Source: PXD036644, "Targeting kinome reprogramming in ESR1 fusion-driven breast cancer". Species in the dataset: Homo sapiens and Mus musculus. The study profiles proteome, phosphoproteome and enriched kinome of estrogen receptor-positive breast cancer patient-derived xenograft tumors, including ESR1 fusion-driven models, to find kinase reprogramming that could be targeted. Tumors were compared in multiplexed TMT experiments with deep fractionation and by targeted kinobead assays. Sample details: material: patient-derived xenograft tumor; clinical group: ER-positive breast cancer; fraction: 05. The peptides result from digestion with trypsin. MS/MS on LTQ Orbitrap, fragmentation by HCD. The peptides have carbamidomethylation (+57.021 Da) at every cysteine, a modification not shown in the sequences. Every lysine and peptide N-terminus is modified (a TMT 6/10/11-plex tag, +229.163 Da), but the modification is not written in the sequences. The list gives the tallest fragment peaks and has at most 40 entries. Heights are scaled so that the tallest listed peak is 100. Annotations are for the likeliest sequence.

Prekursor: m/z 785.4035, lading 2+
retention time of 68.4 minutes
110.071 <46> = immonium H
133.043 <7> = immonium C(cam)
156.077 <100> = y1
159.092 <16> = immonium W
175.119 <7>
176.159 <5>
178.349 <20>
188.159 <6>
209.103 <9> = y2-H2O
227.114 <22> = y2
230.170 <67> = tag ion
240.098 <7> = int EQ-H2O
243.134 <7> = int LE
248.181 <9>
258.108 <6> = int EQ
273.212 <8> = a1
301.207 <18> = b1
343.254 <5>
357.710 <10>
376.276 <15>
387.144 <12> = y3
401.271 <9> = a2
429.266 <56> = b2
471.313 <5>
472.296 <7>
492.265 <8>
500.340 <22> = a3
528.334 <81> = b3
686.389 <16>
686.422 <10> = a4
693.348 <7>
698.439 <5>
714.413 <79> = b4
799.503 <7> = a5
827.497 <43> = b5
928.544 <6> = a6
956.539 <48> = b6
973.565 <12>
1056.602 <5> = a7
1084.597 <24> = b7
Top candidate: AQVWLEQVCAH - very high
Modified residues: only the fixed ones
Formula: C67[13C]4H109N18[15N]O19S
Intensity explained: 84%
Backbone bonds with an ion: 10 of 10
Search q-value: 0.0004
Organism: Homo sapiens